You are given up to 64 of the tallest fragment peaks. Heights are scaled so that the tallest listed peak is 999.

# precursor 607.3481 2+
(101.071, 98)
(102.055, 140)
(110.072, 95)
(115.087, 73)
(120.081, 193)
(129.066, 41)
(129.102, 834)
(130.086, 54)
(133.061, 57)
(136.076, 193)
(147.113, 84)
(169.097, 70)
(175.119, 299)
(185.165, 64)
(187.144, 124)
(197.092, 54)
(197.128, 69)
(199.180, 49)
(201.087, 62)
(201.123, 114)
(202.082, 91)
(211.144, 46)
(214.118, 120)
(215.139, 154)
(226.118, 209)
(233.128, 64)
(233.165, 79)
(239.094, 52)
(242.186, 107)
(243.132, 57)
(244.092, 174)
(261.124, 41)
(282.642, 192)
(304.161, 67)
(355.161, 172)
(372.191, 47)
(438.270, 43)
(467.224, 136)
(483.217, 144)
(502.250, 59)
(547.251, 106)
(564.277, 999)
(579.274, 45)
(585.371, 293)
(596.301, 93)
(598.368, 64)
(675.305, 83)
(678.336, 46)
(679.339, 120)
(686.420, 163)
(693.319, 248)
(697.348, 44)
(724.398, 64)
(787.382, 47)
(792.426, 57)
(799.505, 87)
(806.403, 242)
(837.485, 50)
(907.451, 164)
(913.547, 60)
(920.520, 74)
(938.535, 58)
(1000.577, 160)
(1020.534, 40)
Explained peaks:
- y_1+ +R, 175.12
- y_5+, 585.37
- y_6+ +T, 686.42
- y_7+ +L, 799.51
- y_8+ +N, 913.55
- y_9+ +S, 1000.58
- b_2+ +VN, 214.12
- b_2-NH3+, 197.09
Candidate: VNSNLTPLISR
Reliability: 99%
Modified residues: none; Elemental formula: C52H92N16O17; Share of listed intensity explained: 15%; Cleavages seen: 6 of 10; Precursor neutral mass: 1212.682 Da; Residues the ladder does not order: V1-N2, P7-S10

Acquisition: Taxon: Drosophila melanogaster. For digestion, trypsin was used. Acquisition: HCD on Q Exactive.